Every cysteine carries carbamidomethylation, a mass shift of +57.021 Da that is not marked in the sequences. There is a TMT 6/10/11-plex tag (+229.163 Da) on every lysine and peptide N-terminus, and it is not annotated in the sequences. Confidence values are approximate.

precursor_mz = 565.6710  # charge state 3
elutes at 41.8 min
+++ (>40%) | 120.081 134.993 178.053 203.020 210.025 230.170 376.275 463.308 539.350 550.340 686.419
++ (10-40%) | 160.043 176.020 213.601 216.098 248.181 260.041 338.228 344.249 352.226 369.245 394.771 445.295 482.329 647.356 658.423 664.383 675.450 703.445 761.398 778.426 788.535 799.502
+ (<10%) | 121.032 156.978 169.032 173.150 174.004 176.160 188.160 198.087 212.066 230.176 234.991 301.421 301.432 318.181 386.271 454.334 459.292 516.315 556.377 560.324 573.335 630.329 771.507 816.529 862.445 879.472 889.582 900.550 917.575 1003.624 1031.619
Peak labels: 120.081 (imm F) | 198.087 (TN-H2O internal) | 216.098 (TN internal) | 230.170 (tag ion) | 318.181 (LGF internal) | 352.226 (b4²⁺) | 376.275 (y1) | 386.271 (b1) | 445.295 (y2-H2O) | 459.292 (b6²⁺) | 463.308 (y2) | 482.329 (b2-NH3) | 516.315 (b7²⁺) | 539.350 (b3-NH3) | 550.340 (y3) | 556.377 (b3) | 573.335 (b8²⁺) | 647.356 (y4-NH3) | 664.383 (y4) | 675.450 (a4) | 686.419 (b4-NH3) | 703.445 (b4) | 761.398 (y5-NH3) | 778.426 (y5) | 788.535 (a5) | 799.502 (b5-NH3) | 816.529 (b5) | 862.445 (y6-NH3) | 879.472 (y6) | 889.582 (a6) | 900.550 (b6-NH3) | 917.575 (b6) | 1003.624 (a7) | 1031.619 (b7)
Matches:
1. RLGFITNNSSK (almost certain)
Modifications: only the fixed ones
Formula: C69[13C]8H129N19[15N]2O21
Theoretical neutral mass: 1693.9881 Da
Matched intensity: 59%
Cleavages seen: 9 of 10
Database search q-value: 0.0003
From protein: Glycerol-3-phosphate phosphatase (Pgp, Q8CHP8)
Location: 62-72
Protein's organism: Mus musculus

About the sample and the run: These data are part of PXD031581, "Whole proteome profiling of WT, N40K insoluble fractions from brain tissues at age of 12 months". This one is from Mus musculus. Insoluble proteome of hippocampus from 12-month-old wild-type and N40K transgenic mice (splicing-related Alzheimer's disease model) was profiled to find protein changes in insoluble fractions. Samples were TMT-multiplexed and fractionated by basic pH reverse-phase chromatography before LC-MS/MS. Digest: trypsin. Fragmentation by HCD; spectra measured on Q Exactive HF.